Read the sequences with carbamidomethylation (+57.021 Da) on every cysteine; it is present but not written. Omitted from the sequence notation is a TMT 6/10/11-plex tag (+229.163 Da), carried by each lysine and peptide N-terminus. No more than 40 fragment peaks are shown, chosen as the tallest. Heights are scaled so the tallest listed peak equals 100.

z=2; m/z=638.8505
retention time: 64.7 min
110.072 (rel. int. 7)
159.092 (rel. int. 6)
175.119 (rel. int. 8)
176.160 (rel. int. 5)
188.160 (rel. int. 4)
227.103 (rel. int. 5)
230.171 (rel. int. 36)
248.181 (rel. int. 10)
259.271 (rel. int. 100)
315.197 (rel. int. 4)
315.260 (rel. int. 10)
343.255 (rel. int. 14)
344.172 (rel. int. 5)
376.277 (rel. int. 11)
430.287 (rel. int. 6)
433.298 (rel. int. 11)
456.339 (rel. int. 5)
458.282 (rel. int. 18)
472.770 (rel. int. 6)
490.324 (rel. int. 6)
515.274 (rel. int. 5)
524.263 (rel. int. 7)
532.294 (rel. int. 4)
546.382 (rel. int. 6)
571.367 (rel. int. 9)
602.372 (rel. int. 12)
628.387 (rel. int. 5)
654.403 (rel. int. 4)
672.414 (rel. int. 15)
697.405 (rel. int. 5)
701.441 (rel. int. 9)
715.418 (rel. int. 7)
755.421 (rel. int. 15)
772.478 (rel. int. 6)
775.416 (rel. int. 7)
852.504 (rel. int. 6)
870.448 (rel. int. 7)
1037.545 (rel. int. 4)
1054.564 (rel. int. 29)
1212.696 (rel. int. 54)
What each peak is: y(1) at 175.119, b(1) at 343.255, b(2) at 458.282, b(3) at 571.367, b(4) at 672.414, y(2)-NH3 at 344.172, y(6)-CH4SO at 755.421, y(7)-CH4SO at 870.448, b(4)-H2O at 654.403, b(6)-CH4SO at 852.504, a(1) at 315.260, a(2) at 430.287, W immonium at 159.092, whole tag at 230.171
Candidate sequences:
  LDITPM(ox)WR (almost certain)
Chemical formula: C55[13C]4H94N13[15N]O15S
Share of listed intensity explained: 33%
Protein match: Menaquinol:cytochrome c reductase cytochrome b subunit (qcrB, P46912)
Protein positions: 13-20

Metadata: The specimen is from Bacillus subtilis PY79. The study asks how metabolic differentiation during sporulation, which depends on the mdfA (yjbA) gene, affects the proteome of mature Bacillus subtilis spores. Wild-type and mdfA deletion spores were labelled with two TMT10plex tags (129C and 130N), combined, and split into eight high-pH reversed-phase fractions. Sample conditions: strain: PY79; material: mature spores; extract: high pH reversed-phase peptide fraction; fraction: 5. Digestion of the proteins employed trypsin. Instrument for these spectra: Orbitrap Fusion.